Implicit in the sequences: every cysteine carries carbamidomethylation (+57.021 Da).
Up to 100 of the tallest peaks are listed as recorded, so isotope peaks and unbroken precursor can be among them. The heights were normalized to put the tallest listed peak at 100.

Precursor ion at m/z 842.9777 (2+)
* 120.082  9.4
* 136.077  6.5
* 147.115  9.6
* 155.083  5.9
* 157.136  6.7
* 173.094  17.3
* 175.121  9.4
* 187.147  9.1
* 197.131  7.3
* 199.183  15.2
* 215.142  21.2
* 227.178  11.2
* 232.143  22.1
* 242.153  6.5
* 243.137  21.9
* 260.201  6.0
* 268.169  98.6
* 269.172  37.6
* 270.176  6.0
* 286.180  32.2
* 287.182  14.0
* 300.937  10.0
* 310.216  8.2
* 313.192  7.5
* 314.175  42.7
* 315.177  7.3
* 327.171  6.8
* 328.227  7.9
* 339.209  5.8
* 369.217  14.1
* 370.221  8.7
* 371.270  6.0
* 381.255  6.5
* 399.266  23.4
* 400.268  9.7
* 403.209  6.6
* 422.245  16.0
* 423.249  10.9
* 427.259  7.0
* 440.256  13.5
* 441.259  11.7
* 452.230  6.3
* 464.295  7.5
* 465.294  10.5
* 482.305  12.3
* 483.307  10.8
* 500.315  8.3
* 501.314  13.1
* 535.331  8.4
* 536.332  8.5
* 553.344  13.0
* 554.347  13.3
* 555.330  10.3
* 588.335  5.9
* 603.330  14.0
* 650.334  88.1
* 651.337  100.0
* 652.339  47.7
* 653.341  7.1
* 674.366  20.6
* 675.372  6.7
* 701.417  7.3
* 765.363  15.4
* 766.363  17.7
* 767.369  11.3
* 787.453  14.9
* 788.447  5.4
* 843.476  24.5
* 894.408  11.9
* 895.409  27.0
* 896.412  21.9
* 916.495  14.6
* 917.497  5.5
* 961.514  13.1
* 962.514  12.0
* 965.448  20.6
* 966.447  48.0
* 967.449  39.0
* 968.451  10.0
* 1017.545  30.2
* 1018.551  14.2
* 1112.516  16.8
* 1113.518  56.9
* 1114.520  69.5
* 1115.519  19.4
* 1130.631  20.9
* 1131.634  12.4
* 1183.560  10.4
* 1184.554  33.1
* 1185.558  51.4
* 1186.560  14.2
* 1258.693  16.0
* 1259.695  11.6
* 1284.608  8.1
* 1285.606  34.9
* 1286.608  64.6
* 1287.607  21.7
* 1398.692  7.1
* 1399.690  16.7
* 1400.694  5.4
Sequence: LEAIQLTEIASINNR (near certain, 99%)
Calculated monoisotopic mass: 1683.9155 Da
Precursor error: +15.0 ppm
Share of listed intensity explained: 18%
Bonds covered: 11 of 14
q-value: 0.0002
Measured neutral mass: 1683.941 Da
Fragment matches:
- b3, 314.175
- a3, 286.180
- y9, 1017.545
- b2, 243.137
- a2, 215.142
- y10, 1130.631
- y6, 674.366
- y11, 1258.693
- y7, 787.453
- y8, 916.495
- y9 M+1, 1018.551
- y5, 603.330
- a3 M+1, 287.182
- y10 M+1, 1131.634
- y11 M+1, 1259.695
- y1, 175.121
- b3 M+1, 315.177
- b4, 427.259
- y6 M+1, 675.372
- y3, 403.209
- y8 M+1, 917.497
Likely also present: ATILTAFAEDPTGYGR (2+), giving b2 173.094, y2 232.143, b4 399.266, y4 452.230, b5 500.315, y6 650.334, y7 765.363, y8 894.408, y9 965.448, y10 1112.516, y11 1183.560, y12 1284.608

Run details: The sample: material: bacterial cells; medium: meat simulation medium; time: exponential growth phase. Proteins were proteolysed with trypsin. Instrument: Q Exactive HF-X (fragmentation by HCD).